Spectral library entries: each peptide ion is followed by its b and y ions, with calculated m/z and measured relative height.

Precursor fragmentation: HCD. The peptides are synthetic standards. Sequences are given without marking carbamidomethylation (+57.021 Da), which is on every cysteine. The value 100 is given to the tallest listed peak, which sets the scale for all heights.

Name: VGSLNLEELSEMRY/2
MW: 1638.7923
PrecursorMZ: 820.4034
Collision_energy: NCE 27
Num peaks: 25
157.10 6 b2
182.08 42 y1
244.13 24 b3
338.18 14 y2
357.21 4 b4
469.22 16 y3
471.26 14 b5
584.34 16 b6
598.27 20 y4
642.30 2 y10++
685.30 53 y5
698.84 5 y11++
729.87 37 b13++
742.36 3 y12++
770.87 3 y13++
798.38 34 y6
842.43 7 b8
927.42 55 y7
955.51 7 b9
1056.47 100 y8
1169.55 41 y9
1283.59 49 y10
1396.68 4 y11
1483.71 4 y12
1540.73 3 y13

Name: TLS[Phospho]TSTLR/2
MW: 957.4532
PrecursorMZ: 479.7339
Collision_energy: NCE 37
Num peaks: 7
175.12 92 y1
215.14 63 b2
288.20 22 y2
389.25 29 y3
476.28 79 y4
577.33 100 y5
744.33 13 y6

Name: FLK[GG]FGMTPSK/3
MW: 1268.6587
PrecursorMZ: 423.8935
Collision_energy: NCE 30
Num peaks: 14
147.11 26 y1
166.10 14 y3++
216.63 9 y4++
234.14 30 y2
252.15 7 b3++
261.16 17 b2
331.20 100 y3
432.25 44 y4
503.30 23 b3
563.29 8 y5
620.31 32 y6
707.39 11 b5
767.38 20 y7
838.43 8 b6

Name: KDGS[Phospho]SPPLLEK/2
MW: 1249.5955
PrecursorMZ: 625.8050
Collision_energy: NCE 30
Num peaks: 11
147.11 34 y1
244.13 14 b2
276.16 21 y2
389.24 8 y3
555.18 10 b5
696.43 100 y6
862.37 15 b8
975.45 14 b9
1007.48 20 y9
1104.50 15 b10
1122.51 19 y10

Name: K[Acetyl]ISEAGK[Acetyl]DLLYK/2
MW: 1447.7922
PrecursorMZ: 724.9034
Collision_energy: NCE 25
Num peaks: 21
147.11 4 y1
284.20 36 b2
310.18 10 y2
371.23 9 b3
423.26 5 y3
500.27 4 b4
536.34 3 y4
571.31 6 b5
583.31 2 y10++
651.37 5 y5
798.44 2 b7
821.48 3 y6
878.50 21 y7
913.46 2 b8
949.54 20 y8
1026.55 3 b9
1078.58 14 y9
1139.63 5 b10
1165.61 100 y10
1278.69 6 y11
1302.69 2 b11

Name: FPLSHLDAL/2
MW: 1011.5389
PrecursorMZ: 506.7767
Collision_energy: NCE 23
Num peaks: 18
132.10 16 y1
203.14 15 y2
245.13 13 b2
318.17 4 y3
358.21 3 b3
384.72 2 y7++
405.71 27 b7++
431.25 3 y4
433.24 100 y8++
441.23 45 b8++
568.31 2 y5
582.30 5 b5
655.34 7 y6
695.39 7 b6
768.43 22 y7
810.41 13 b7
865.48 19 y8
881.45 16 b8